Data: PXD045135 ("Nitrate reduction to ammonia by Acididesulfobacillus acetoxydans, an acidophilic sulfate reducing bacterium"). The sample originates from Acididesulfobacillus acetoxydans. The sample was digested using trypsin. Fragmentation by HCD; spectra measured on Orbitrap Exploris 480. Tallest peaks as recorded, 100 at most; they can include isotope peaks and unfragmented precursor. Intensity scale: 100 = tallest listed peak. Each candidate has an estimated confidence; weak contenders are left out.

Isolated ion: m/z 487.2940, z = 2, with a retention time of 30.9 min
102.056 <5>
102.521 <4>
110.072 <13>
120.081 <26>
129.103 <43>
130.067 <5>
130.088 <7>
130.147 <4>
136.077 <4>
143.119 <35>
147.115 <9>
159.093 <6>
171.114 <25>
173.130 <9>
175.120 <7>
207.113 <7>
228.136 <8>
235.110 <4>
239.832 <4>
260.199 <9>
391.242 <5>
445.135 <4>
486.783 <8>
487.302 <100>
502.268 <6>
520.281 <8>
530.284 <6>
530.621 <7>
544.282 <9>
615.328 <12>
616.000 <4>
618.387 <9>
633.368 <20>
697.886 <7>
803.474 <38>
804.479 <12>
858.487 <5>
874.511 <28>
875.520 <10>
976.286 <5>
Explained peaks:
147.115  y1
260.199  y2
391.242  y3
520.281  y4
633.368  y5
803.474  y7
874.511  y8
171.114  b2
228.136  b3
129.103  y1-H2O
130.088  y1-NH3
502.268  y4-H2O
143.119  a2
102.056  imm. E
804.479  y7 isotope
875.520  y8 isotope
Proposed peptide: VAGILEMIK
ID confidence: 99%
PTMs: none
Chemical formula: C44H80N10O12S
Intensity explained: 50%
Protein: Anaerobic nitric oxide reductase flavorubredoxin (DEACI_1566, A0A8S0WYQ5)
Location: 321-329
Termini: one end was not made by the enzyme